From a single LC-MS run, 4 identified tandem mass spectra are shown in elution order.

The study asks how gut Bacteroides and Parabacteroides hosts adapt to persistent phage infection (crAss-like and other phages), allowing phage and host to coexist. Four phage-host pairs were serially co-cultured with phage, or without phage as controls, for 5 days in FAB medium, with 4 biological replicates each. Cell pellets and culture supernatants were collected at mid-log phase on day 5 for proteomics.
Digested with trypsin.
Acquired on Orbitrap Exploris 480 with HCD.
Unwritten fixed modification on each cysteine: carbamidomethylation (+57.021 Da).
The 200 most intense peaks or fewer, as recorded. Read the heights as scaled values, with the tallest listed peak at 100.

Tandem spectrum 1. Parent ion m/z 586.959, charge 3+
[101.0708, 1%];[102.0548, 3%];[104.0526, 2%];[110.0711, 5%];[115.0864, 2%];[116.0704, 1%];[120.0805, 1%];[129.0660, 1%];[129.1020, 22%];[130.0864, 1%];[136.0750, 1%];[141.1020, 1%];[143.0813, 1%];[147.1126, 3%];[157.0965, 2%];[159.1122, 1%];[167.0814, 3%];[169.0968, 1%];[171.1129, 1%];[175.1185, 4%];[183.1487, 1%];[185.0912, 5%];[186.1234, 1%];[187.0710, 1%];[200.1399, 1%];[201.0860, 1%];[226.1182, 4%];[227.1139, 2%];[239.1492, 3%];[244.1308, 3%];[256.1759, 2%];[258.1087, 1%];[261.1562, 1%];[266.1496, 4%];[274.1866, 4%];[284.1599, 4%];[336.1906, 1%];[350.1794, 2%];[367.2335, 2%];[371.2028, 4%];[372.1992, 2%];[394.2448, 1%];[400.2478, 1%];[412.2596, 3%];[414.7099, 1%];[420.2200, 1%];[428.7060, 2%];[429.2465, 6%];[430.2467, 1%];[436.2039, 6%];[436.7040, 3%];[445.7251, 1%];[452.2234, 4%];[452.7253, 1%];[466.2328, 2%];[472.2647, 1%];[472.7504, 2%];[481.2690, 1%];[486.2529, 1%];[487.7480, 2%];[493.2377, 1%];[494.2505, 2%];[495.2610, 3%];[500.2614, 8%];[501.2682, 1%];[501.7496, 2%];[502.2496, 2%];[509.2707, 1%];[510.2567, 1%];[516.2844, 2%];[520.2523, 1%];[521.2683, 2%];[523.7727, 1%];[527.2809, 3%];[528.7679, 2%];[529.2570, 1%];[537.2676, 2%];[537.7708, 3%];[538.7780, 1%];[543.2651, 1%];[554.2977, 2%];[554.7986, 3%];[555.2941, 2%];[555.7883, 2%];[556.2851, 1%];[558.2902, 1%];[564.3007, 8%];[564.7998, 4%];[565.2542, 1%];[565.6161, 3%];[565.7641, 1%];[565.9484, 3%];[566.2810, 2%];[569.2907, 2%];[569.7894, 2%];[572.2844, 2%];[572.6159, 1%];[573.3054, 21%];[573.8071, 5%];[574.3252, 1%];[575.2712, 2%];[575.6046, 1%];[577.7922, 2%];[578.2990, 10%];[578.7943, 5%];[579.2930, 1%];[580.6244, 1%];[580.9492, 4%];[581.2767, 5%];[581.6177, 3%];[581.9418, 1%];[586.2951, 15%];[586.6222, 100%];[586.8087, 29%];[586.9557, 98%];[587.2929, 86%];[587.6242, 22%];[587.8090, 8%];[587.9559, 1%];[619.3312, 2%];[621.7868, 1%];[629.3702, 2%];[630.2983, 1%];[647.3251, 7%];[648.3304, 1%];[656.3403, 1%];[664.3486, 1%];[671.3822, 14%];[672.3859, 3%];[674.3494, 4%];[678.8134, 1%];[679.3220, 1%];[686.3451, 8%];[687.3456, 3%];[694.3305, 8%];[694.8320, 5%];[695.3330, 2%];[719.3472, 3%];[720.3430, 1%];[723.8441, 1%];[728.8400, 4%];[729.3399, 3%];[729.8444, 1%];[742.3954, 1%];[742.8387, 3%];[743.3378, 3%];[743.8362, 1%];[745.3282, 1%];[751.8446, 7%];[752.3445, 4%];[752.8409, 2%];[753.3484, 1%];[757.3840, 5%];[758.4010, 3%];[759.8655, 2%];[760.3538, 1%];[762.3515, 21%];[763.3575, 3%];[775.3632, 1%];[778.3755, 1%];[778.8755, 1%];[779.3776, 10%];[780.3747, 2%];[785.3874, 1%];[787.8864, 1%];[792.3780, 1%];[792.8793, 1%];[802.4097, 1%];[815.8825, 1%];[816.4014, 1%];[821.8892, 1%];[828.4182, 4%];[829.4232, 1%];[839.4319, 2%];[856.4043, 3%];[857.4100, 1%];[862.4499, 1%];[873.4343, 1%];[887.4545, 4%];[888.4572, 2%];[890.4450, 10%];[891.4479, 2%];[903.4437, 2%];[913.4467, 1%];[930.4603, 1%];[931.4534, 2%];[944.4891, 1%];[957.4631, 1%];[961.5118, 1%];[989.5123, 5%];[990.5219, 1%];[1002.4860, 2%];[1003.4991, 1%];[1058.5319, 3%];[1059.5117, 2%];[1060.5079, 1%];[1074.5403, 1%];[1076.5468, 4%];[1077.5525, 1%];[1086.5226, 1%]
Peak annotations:
147.1126 → y1 +K
261.1562 → y2 +N
429.2465 → y4 +PA
686.3451 → y7 +GEA
757.3840 → y8 +A
828.4182 → y9 +A
414.7099 → y9(2+)
957.4631 → y10 +E
815.8825 → y16(2+)
200.1399 → b2 +KA
336.1906 → b6(2+)
802.4097 → b7 +M
931.4534 → b8 +E
466.2328 → b8(2+)
1002.4860 → b9 +A
501.7496 → b9(2+)
537.2676 → b10(2+) +A
630.2983 → b12(2+) +GE
129.1020 → y1-H2O
130.0864 → y1-NH3
244.1308 → y2-NH3
785.3874 → b7-NH3
913.4467 → b8-H2O
493.2377 → b9-NH3(2+)
621.7868 → b12-NH3(2+)
580.9492 → precursor-H2O(3+)
102.0548 → E immonium
104.0526 → M immonium
430.2467 → y4+i
502.2496 → b9(2+)+i
687.3456 → y7+i
829.4232 → y9+i
ID: KAEKVDMEAAGEAPANK (confidence 99%)
Share of listed intensity explained: 10%
Probable second peptide in the scan: VRDGRDGDEELNQVR, 3+, precursor 586.62. Ions: y1 175.1185, b2 256.1759, y2 274.1866, b3 371.2028, y4 516.2844, y5 629.3702, y7 887.4545, y9 1059.5117

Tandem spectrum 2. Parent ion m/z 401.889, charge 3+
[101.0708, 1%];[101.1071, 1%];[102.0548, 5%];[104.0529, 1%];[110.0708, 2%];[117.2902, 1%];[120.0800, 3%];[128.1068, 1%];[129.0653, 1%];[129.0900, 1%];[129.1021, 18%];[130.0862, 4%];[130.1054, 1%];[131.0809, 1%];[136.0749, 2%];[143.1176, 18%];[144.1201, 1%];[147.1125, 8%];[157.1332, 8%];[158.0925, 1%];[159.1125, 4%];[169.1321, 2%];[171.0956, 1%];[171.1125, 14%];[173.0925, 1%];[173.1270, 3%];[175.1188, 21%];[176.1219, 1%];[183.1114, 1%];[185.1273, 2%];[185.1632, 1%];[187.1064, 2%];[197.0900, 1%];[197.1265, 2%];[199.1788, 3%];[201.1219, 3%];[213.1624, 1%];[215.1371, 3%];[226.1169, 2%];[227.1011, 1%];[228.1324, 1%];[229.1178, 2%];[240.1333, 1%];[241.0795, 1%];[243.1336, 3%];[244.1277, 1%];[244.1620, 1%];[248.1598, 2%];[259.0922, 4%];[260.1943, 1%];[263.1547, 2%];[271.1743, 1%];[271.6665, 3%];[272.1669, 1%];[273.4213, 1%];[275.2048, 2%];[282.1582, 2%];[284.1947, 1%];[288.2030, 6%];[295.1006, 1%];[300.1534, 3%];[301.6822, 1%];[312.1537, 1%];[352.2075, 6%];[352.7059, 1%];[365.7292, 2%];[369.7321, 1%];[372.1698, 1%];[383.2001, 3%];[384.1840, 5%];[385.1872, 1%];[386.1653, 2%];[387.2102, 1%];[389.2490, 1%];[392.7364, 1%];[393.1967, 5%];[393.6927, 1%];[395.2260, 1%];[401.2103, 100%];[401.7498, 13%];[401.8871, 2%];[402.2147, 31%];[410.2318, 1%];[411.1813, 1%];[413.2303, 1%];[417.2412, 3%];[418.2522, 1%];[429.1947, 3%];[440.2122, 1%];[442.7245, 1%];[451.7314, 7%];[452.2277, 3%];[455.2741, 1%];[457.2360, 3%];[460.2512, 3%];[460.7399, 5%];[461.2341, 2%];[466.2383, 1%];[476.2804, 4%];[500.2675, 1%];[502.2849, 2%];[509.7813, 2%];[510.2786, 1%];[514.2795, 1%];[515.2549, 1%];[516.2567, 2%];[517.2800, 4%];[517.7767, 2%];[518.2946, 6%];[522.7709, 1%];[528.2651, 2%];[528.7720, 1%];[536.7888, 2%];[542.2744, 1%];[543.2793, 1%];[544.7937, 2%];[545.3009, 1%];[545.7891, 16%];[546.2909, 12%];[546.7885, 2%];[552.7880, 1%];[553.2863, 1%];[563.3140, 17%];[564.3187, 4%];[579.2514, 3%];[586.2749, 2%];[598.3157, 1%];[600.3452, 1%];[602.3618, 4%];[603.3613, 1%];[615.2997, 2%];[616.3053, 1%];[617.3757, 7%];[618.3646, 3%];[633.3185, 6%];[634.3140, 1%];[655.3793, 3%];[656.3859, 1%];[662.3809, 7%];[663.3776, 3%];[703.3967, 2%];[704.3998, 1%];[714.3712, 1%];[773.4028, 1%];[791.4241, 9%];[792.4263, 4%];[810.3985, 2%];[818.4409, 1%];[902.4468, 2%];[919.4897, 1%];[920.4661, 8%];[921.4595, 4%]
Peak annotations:
147.1125 → y1 +K
275.2048 → y2 +K
389.2490 → y3 +N
476.2804 → y4 +S
563.3140 → y5 +S
282.1582 → y5(2+)
662.3809 → y6 +V
791.4241 → y7 +E
920.4661 → y8 +E
460.7399 → y8(2+)
517.2800 → y9(2+) +L
545.7891 → y10(2+) +G
171.1125 → b2 +LG
284.1947 → b3 +L
542.2744 → b5 +EE
129.1021 → y1-H2O
130.0862 → y1-NH3
387.2102 → y7-H2O(2+)
902.4468 → y8-H2O
451.7314 → y8-H2O(2+)
536.7888 → y10-H2O(2+)
395.2260 → b4-H2O
143.1176 → a2
401.8871 → precursor(3+)
300.1534 → int. GLE
429.1947 → int. GLEE
101.1071 → K immonium
102.0548 → E immonium
130.1054 → y1-H2O+i
144.1201 → a2+i
517.7767 → y9(2+)+i
543.2793 → b5+i
546.2909 → y10(2+)+i
546.7885 → y10(2+)+2i
564.3187 → y5+i
792.4263 → y7+i
ID: LGLEEVSSNKK (confidence 99%)
Share of listed intensity explained: 34%

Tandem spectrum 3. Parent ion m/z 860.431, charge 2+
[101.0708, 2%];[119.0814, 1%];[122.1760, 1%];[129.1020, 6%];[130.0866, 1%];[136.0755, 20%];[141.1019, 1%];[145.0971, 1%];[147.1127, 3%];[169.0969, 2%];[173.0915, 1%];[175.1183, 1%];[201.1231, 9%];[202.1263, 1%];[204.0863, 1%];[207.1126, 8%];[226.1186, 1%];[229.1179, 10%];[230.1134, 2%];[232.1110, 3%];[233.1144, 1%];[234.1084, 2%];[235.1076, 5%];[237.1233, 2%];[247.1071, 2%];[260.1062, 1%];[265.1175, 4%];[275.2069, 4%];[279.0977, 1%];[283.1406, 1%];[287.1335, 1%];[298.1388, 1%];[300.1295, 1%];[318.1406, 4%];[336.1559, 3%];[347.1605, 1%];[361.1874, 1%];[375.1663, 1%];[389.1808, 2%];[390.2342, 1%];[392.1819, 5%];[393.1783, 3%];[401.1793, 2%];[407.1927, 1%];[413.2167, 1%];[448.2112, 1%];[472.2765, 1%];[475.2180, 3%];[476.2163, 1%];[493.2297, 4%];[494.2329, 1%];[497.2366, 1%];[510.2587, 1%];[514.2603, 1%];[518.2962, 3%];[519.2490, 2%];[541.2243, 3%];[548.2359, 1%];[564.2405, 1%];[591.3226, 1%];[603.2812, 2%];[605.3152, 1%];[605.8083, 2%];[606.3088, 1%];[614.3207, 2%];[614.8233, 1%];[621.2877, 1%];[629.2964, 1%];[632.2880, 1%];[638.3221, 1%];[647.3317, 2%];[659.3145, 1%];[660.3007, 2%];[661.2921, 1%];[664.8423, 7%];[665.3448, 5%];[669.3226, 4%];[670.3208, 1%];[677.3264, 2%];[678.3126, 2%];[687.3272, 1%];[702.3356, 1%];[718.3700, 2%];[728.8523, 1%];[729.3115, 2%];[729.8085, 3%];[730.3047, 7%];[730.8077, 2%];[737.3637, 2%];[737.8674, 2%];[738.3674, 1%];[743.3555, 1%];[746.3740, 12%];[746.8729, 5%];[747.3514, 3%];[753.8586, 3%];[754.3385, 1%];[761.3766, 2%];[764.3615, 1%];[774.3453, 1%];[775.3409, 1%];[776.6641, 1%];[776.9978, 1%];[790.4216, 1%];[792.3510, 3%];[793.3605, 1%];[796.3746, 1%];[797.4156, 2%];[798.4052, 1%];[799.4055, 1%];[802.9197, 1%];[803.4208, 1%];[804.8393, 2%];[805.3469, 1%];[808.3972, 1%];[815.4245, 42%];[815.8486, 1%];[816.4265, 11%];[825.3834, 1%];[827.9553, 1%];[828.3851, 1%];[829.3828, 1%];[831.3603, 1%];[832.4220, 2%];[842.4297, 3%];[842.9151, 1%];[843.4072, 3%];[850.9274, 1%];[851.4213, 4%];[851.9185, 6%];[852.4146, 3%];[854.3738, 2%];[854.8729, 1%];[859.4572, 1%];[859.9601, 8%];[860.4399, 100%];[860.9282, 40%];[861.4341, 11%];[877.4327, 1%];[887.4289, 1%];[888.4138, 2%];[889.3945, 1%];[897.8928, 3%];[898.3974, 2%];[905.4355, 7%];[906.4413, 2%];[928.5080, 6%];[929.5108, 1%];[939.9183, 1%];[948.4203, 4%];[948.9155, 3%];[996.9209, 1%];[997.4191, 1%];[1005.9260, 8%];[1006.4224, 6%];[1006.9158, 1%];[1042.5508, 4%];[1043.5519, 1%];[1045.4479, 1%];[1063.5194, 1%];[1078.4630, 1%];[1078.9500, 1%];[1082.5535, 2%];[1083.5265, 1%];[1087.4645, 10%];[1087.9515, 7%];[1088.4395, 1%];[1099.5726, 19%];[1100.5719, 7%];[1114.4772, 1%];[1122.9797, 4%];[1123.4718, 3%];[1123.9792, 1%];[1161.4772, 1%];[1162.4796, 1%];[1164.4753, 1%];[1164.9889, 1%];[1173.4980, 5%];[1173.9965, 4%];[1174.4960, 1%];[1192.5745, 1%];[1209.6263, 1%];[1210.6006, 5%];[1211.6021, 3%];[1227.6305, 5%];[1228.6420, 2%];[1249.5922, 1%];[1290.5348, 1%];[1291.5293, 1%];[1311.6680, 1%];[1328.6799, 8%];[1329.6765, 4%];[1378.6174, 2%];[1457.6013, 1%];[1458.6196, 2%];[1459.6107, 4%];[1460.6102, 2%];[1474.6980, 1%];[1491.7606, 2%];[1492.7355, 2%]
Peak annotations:
147.1127 → y1 +K
275.2069 → y2 +K
390.2342 → y3 +D
518.2962 → y4 +Q
647.3317 → y5 +E
718.3700 → y6 +A
815.4245 → y7 +P
928.5080 → y8 +I
1042.5508 → y9 +N
1099.5726 → y10 +G
1227.6305 → y11 +Q
614.3207 → y11(2+)
1328.6799 → y12 +T
664.8423 → y12(2+)
746.3740 → y13(2+) +Y
802.9197 → y14(2+) +I
229.1179 → b2 +DI
392.1819 → b3 +Y
493.2297 → b4 +T
621.2877 → b5 +Q
678.3126 → b6 +G
792.3510 → b7 +N
905.4355 → b8 +I
129.1020 → y1-H2O
130.0866 → y1-NH3
797.4156 → y7-H2O
798.4052 → y7-NH3
1082.5535 → y10-NH3
1209.6263 → y11-H2O
1210.6006 → y11-NH3
605.3152 → y11-H2O(2+)
605.8083 → y11-NH3(2+)
737.3637 → y13-H2O(2+)
737.8674 → y13-NH3(2+)
475.2180 → b4-H2O
603.2812 → b5-H2O
660.3007 → b6-H2O
774.3453 → b7-H2O
887.4289 → b8-H2O
888.4138 → b8-NH3
201.1231 → a2
764.3615 → a7
851.4213 → precursor-H2O(2+)
851.9185 → precursor-NH3(2+)
141.1019 → int. PA-CO
169.0969 → int. PA
230.1134 → int. TQ
237.1233 → int. YT-CO
247.1071 → int. YT-H2O
265.1175 → int. YT
287.1335 → int. TQG
298.1388 → int. PAE
300.1295 → int. QGN
375.1663 → int. YTQ-H2O
393.1783 → int. YTQ
401.1793 → int. TQGN
413.2167 → int. QGNI
541.2243 → int. PAEQD
669.3226 → int. PAEQDK
101.0708 → Q immonium
136.0755 → Y immonium
202.1263 → a2+i
494.2329 → b4+i
606.3088 → y11-NH3(2+)+i
614.8233 → y11(2+)+i
665.3448 → y12(2+)+i
670.3208 → int. PAEQDK+i
738.3674 → y13-NH3(2+)+i
746.8729 → y13(2+)+i
793.3605 → b7+i
799.4055 → y7-NH3+i
803.4208 → y14(2+)+i
816.4265 → y7+i
852.4146 → precursor-NH3(2+)+i
906.4413 → b8+i
929.5108 → y8+i
1043.5519 → y9+i
1100.5719 → y10+i
1211.6021 → y11-NH3+i
1228.6420 → y11+i
1329.6765 → y12+i
ID: DIYTQGNIPAEQDKK (confidence 99%)
Share of listed intensity explained: 46%

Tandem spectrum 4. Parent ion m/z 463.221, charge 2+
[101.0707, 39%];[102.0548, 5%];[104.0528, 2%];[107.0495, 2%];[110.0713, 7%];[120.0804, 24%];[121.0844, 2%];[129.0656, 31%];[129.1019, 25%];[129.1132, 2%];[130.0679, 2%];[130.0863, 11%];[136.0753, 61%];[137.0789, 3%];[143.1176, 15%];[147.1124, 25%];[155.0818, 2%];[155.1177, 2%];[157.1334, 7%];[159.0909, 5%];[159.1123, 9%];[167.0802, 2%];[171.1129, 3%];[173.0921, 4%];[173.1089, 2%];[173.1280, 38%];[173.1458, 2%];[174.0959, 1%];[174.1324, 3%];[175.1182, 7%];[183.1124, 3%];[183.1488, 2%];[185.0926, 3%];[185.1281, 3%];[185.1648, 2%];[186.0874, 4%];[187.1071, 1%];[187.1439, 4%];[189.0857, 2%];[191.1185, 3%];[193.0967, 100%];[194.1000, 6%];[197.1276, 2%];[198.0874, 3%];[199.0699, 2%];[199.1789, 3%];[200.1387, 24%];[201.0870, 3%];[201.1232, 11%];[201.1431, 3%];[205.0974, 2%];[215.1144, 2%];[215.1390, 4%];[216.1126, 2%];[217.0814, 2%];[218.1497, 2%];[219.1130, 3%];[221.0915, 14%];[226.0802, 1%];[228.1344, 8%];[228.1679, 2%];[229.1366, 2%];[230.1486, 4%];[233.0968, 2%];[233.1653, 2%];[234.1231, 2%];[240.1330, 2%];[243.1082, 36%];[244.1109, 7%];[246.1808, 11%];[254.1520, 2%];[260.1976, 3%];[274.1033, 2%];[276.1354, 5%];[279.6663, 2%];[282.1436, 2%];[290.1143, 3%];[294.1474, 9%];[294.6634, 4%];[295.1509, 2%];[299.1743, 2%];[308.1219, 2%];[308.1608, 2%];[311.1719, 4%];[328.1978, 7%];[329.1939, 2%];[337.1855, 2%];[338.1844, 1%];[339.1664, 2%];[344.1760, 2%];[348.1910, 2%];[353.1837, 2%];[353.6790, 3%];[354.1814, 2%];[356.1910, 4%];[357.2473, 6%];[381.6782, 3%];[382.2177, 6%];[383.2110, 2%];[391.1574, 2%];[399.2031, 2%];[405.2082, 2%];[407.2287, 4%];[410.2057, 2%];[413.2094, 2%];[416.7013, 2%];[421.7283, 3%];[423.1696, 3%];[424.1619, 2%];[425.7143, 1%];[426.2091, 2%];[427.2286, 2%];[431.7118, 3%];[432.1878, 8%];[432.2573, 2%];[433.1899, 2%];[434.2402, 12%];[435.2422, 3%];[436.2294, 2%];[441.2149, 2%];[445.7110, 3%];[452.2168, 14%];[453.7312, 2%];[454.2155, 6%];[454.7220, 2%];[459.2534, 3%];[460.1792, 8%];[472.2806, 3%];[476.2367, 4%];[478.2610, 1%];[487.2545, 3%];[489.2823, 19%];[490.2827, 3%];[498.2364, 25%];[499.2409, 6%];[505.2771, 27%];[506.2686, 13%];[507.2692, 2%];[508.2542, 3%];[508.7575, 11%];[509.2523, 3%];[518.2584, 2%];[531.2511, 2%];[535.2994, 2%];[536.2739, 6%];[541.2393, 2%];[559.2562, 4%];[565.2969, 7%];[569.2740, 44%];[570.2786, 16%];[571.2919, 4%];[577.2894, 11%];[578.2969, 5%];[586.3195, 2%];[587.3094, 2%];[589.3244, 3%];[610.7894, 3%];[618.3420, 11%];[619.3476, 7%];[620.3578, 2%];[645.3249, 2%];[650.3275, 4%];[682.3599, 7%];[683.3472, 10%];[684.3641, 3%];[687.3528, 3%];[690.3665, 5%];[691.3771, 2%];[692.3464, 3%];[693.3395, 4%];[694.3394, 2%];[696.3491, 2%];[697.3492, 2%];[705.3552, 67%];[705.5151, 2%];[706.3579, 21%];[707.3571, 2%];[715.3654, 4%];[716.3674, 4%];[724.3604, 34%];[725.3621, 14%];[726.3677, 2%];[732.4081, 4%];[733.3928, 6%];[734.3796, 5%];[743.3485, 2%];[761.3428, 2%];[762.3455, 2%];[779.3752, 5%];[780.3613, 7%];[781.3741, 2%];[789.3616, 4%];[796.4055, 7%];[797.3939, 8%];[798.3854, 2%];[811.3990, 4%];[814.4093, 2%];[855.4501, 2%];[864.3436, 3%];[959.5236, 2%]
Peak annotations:
147.1124 → y1 +K
260.1976 → y2 +L
407.2287 → y3 +M[+15.9949]
536.2739 → y4 +E
683.3472 → y5 +F
797.3939 → y6 +N
399.2031 → y6(2+)
129.0656 → b2 +GA
243.1082 → b3 +N
129.1019 → y1-H2O
130.0863 → y1-NH3
518.2584 → y4-H2O
619.3476 → y5-CH4SO
779.3752 → y6-H2O
780.3613 → y6-NH3
425.7143 → y7-H2O(2+)
426.2091 → y7-NH3(2+)
226.0802 → b3-NH3
101.0707 → a2
215.1144 → a3
454.2155 → precursor-H2O(2+)
102.0548 → E immonium
104.0528 → M immonium
120.0804 → F immonium
121.0844 → F immonium+i
130.0679 → b2+i
244.1109 → b3+i
ID: GANFEM[+15.9949]LK (confidence 85%)
Share of listed intensity explained: 21%
Probable second peptide in the scan: GANIAGFM[+15.9949]K, 2+, precursor 462.73. Ions: y2 294.1474, b4 356.1910, b5 427.2286, y3 441.2149, y4 498.2364, y5 569.2740, y6 682.3599, y7 796.4055